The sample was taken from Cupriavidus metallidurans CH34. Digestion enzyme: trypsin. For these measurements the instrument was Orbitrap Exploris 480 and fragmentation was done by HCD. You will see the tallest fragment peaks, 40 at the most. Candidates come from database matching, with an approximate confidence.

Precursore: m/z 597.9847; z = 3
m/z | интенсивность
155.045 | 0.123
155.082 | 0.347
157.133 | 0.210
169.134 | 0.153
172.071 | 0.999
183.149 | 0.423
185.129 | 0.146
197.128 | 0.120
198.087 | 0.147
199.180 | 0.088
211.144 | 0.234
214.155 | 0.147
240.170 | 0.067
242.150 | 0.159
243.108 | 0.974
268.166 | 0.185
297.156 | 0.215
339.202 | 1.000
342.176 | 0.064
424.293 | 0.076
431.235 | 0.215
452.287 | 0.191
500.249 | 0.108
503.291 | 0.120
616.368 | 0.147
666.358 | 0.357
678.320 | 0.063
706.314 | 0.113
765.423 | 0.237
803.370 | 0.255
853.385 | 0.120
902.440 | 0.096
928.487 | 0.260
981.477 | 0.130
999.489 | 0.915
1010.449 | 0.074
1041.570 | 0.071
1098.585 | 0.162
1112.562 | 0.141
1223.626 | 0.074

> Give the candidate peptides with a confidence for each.
GNAVPIQIPVGAEDHFK (99%)

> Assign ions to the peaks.
- int PIQ, 339.202
- b2, 172.071
- b3, 243.108
- y9, 999.489
- int PI-CO, 183.149
- y7, 803.370
- int PI, 211.144
- y3, 431.235
- int PIQI, 452.287
- int AVP, 268.166
- int IQ, 242.150
- int VP-CO, 169.134
- int IQ-CO, 214.155
- y10, 1112.562
- y9-H2O, 981.477
- b2-NH3, 155.045
- int VP, 197.128
- y9(2+), 500.249
- y8, 902.440
- b4, 342.176

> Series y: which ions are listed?
y3, y7, y8, y9 and y10.

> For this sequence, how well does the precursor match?
Using the theoretical m/z of 597.9845, one obtains an error of +0.4 ppm.

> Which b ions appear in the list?
b2, b3 and b4.